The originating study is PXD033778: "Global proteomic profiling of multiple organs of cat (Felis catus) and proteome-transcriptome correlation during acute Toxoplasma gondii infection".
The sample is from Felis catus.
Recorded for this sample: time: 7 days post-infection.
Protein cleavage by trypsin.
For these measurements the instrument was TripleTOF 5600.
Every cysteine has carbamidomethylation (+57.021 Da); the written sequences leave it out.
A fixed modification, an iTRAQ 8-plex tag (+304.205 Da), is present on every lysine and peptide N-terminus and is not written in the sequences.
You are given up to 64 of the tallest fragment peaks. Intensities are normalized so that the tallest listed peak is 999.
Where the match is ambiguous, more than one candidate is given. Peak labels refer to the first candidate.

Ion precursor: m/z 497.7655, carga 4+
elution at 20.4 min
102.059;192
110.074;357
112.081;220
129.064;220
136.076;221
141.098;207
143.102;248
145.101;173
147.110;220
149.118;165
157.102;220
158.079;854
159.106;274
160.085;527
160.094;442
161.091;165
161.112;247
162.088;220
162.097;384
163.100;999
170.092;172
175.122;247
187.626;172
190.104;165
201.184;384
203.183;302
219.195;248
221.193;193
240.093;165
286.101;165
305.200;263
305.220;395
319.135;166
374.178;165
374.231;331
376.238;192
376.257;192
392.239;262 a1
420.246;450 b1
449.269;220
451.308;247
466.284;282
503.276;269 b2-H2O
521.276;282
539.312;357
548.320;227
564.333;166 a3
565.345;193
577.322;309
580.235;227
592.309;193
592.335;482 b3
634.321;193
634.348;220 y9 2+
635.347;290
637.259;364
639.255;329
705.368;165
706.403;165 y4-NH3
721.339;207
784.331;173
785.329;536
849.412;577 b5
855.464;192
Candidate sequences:
#1 DTAEQISSETGNK (prob. 90%)
Chemical formula: C68[13C]14H138N22[15N]2O32
Mass error: +0.5 ppm
Explained intensity: 14%
Protein match: 2,4-dienoyl-CoA reductase 1 (NADK, A0ABI7YMC4)
Precursor neutral mass: 1987.033 Da
Residues whose order the peaks leave open: T2-A3, I6-K13